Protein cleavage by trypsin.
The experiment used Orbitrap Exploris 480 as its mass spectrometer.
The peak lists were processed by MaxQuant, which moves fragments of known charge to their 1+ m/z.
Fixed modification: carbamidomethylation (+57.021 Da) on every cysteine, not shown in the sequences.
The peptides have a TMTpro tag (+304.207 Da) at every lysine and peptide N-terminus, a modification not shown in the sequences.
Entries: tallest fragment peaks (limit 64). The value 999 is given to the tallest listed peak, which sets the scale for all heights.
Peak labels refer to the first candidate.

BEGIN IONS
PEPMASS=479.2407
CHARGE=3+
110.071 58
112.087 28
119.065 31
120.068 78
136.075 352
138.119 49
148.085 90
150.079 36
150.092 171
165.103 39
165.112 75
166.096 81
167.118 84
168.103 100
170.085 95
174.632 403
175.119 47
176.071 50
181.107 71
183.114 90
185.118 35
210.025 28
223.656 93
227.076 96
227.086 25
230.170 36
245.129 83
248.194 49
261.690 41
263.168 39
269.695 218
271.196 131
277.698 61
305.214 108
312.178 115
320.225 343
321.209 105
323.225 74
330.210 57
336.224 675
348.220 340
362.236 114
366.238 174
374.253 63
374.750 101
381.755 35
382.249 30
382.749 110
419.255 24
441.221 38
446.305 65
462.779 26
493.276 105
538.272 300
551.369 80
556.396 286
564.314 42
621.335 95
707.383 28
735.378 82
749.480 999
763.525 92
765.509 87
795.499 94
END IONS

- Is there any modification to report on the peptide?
  Negative.

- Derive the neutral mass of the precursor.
  The value is 1434.700 Da, the product of (m/z − 1.00728) and 3.

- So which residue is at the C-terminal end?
  R, that is, arginine.

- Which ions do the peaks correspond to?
  175.12: y1 | 312.18: y2 | 441.22: y3 | 538.27: y4 | 362.24: b1 | 493.28: b2 | 564.31: b3 | 621.34: b4 | 735.38: b5 | 707.38: a5 | 110.07: Imm-H | 112.09: Imm-R-NH3 | 136.08: Imm-Y | 305.21: cleaved tag

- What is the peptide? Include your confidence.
  GMAGNYPEHR, probability 99%

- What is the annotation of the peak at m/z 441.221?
  The ion at m/z 441.221 is y3, corresponding to the last 3 residues (EHR), charge 1+.

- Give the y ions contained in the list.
  y1, y2, y3 and y4.

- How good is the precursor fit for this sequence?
  From the calculated m/z, 479.2406, an error of +0.3 ppm follows.